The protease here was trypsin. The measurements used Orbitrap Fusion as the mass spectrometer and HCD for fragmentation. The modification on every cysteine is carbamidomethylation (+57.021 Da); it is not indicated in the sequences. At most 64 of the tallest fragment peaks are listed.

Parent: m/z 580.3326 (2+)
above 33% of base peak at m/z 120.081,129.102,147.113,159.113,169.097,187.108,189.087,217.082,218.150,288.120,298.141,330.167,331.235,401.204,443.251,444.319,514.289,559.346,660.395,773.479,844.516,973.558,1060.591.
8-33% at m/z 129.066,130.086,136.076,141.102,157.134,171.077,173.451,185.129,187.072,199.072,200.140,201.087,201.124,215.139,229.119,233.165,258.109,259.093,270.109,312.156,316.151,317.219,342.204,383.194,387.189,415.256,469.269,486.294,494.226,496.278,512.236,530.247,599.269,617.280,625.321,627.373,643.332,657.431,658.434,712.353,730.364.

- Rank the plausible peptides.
  VSEALTDLIAK (99%)

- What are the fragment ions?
  147.113 -> y1 +K, 218.150 -> y2 +A, 331.235 -> y3 +I, 444.319 -> y4 +L, 559.346 -> y5 +D, 660.395 -> y6 +T, 773.479 -> y7 +L, 844.516 -> y8 +A, 973.558 -> y9 +E, 1060.591 -> y10 +S, 187.108 -> b2 +VS, 316.151 -> b3 +E, 387.189 -> b4 +A, 129.102 -> y1-H2O, 130.086 -> y1-NH3, 200.140 -> y2-H2O, 201.124 -> y2-NH3, 169.097 -> b2-H2O, 298.141 -> b3-H2O, 159.113 -> a2, 157.134 -> int(AL-CO), 185.129 -> int(AL), 189.087 -> int(SE-CO), 199.072 -> int(SE-H2O), 201.087 -> int(EA), 215.139 -> int(LT), 217.082 -> int(SE), 229.119 -> int(DL), 270.109 -> int(SEA-H2O), 288.120 -> int(SEA), 312.156 -> int(LTD-H2O), 330.167 -> int(LTD), 342.204 -> int(DLI), 401.204 -> int(SEAL), 443.251 -> int(LTDL)